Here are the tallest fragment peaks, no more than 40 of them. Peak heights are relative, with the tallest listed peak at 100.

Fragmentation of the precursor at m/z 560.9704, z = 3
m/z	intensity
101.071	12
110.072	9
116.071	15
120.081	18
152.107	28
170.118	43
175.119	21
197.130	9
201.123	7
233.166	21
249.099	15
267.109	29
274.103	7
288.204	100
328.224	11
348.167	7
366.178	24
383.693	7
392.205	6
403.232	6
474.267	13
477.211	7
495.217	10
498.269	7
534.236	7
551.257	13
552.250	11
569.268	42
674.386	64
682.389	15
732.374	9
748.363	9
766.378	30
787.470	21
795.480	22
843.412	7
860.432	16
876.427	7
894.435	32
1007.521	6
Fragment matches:
ion	m/z
immonium Q	101.071
immonium H	110.072
y1	175.119
internal-LS	201.123
b2-H2O	249.099
b2	267.109
internal-SAD	274.103
y2	288.204
b3-H2O	348.167
b3	366.178
b6++	383.693
y3	403.232
y4	474.267
b4-H2O	477.211
b4	495.217
b5-H2O	534.236
y6	674.386
b6-H2O	748.363
b6	766.378
y7	787.470
b7-H2O	876.427
b7	894.435
b8	1007.521
Top candidate: EHVEGK[hydroxyisobutyryl]QILSADLR
Confidence in the match: highly likely, 90%
Formula: C72H121N21O25
Calculated mass: 1679.8842 Da
Precursor mass error: +3.0 ppm
Bonds covered: 10 of 13
Protein match: Puromycin-sensitive aminopeptidase (Npepps, Q11011)
Taxon: Mus musculus
Precursor neutral mass: 1679.889 Da
Order taken from the database: E1-H2, G5-K6, L9-S10

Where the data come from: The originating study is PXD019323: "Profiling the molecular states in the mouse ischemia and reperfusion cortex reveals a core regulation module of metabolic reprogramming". This one is from Mus musculus. The proteins were cleaved with trypsin. Acquisition details: instrument Q Exactive Plus, fragmentation HCD.